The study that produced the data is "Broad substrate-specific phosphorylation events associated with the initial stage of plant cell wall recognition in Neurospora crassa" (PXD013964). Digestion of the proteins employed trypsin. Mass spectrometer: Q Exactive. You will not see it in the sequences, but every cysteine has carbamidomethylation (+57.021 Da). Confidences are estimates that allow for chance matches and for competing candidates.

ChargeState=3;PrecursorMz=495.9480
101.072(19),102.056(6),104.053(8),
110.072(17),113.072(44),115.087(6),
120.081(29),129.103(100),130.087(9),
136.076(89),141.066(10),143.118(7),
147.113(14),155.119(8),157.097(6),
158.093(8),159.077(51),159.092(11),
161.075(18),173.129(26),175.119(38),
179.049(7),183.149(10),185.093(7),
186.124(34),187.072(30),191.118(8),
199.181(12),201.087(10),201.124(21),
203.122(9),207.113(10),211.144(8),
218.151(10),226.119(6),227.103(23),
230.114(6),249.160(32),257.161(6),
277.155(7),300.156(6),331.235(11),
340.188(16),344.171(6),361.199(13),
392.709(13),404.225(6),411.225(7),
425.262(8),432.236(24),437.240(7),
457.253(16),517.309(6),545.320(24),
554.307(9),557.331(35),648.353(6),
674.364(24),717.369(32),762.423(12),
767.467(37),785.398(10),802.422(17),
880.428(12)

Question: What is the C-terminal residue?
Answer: K = lysine.

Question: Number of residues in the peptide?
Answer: Number of residues: 14.

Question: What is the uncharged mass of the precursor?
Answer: The expression (m/z − 1.00728) × 3 evaluates to 1484.822 Da.

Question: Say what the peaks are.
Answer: immonium E 102.056; y1-H2O+ 129.103; y1-NH3+ 130.087; immonium Y 136.076; y1+ 147.113; a2+ 159.077; b2+ 187.072; y2-NH3+ 201.124; y2+ 218.151; int. AGK 257.161; b3+ 300.156; y3+ 331.235; int. LPE 340.188; int. PEIA 411.225; int. PLPE 437.240; y5+ 557.331; y7+ 767.467

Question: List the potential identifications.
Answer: DALYAGKPLPEIAK
Certainty: high

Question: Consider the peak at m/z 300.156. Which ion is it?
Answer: The peak at m/z 300.156 comes from b3+, that is, the first 3 residues (DAL), charge 1+.

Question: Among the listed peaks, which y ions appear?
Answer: y1, y2, y3, y5 and y7.

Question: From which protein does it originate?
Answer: HMG box domain-containing protein (NCU02695, Q7SH34), residues 269 to 282.

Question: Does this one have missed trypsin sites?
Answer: Zero.